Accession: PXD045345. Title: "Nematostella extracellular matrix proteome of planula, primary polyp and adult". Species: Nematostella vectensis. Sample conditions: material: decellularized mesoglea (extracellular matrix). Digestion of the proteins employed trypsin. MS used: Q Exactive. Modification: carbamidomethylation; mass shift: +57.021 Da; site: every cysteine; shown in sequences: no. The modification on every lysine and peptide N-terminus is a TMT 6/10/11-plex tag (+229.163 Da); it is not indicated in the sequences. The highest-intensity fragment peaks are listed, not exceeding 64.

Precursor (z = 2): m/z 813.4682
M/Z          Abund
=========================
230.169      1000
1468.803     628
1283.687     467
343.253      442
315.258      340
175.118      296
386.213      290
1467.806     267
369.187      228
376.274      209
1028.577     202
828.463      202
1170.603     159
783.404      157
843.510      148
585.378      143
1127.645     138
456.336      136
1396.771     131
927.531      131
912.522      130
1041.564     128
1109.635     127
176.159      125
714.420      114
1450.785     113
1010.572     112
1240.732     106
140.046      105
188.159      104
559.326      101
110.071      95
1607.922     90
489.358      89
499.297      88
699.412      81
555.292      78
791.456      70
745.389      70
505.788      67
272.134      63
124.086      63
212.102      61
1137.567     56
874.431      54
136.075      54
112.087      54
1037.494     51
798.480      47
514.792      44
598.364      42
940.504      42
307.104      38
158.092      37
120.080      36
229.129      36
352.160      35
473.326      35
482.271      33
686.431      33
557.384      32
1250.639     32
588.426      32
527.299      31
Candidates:
1) ILEENVTVIPNR (90%)
Modified residues: only the fixed ones
Formula: C69[13C]4H125N18[15N]O22
Calculated monoisotopic mass: 1624.9351 Da
Intensity explained: 62%
Bonds covered: 10 of 11
Neutral mass: 1624.922 Da
Order taken from the database: P10-N11
Peak labels:
112.087	imm R-NH3
158.092	y(1)-NH3
175.118	y(1)
212.102	PN internal
230.169	cleaved tag
272.134	y(2)-NH3
315.258	a(1)
343.253	b(1)
369.187	y(3)-NH3
386.213	y(3)
456.336	b(2)
482.271	y(4)-NH3
499.297	y(4)
557.384	a(3)
585.378	b(3)
598.364	y(5)
699.412	y(6)
714.420	b(4)
798.480	y(7)
828.463	b(5)
912.522	y(8)
927.531	b(6)
1010.572	b(7)-H2O
1028.577	b(7)
1041.564	y(9)
1109.635	b(8)-H2O
1127.645	b(8)
1170.603	y(10)
1240.732	b(9)
1283.687	y(11)